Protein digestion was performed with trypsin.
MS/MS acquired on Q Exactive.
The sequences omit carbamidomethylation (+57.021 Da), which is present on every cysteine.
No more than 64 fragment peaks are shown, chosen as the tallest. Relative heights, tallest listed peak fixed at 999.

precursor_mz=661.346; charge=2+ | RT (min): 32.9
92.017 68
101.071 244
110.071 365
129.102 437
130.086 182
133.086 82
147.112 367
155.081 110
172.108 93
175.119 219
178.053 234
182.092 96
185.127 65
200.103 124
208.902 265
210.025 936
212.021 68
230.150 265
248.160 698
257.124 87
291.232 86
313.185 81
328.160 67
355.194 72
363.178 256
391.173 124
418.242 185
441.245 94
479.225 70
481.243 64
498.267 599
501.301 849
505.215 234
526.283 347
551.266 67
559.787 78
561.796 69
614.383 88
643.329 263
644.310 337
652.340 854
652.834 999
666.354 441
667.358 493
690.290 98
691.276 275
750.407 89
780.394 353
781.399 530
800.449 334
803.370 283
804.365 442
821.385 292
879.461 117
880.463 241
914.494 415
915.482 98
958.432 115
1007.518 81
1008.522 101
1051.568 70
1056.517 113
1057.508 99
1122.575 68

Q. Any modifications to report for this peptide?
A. No modification to report.

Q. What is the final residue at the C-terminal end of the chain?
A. The residue is lysine (K).

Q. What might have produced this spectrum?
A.
- QAAHNGELPGVTK: 99%

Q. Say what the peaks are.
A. p-NH3²⁺ (652.834); p-H2O²⁺ (652.340); y5 (501.301); y2 (248.160); b8-NH3 (804.365); y1-H2O (129.102); y9 (914.494); y1 (147.112); imm(H) (110.071); y10²⁺ (526.283); y8 (800.449); b8 (821.385); b8-H2O (803.370); b7-NH3 (691.276); y2-H2O (230.150); a1 (101.071); b5-NH3 (505.215); y1-NH3 (130.086); b2 (200.103); b4-NH3 (391.173); b10-NH3 (958.432); b11-H2O (1056.517); int(PG) (155.081); b11-NH3 (1057.508); b7-H2O (690.290); b2-H2O (182.092); a2 (172.108); y6 (614.383); int(PGVT) (355.194); b10-H2O²⁺ (479.225); y11²⁺ (561.796); y11 (1122.575)

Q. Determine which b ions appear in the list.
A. b2 and b8.